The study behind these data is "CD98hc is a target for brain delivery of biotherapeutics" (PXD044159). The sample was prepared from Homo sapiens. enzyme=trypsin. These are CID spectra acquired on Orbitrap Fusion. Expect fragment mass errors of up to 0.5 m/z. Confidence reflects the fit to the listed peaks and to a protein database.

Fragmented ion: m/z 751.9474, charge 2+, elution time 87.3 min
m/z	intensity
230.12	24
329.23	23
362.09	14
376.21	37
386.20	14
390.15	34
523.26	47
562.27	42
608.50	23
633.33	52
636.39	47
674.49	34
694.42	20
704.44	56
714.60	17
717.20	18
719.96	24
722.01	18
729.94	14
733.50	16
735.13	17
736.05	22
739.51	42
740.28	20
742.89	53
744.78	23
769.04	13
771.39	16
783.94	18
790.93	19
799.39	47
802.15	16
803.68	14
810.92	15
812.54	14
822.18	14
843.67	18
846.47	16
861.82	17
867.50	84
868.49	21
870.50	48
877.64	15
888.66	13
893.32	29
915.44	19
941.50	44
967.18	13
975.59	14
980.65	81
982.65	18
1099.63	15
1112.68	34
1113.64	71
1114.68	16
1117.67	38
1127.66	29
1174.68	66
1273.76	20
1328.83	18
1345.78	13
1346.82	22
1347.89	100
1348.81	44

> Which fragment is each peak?
376.21 = y1+ +K[TMT6plex]; 562.27 = y2+ +W; 633.33 = y3+ +A; 704.44 = y4+ +A; 867.50 = y5+ +Y; 980.65 = y6+ +L; 1117.67 = y7+ +H; 1174.68 = y8+ +G; 329.23 = b1+ +[TMT6plex]-V; 386.20 = b2+ +G; 523.26 = b3+ +H; 636.39 = b4+ +L; 799.39 = b5+ +Y; 870.50 = b6+ +A; 941.50 = b7+ +A; 1127.66 = b8+ +W; 1099.63 = a8+ or y7-H2O+; 742.89 = parent-H2O++; 868.49 = y5+ isotope

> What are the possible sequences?
[TMT6plex]-VGHLYAAWK[TMT6plex] (0.99)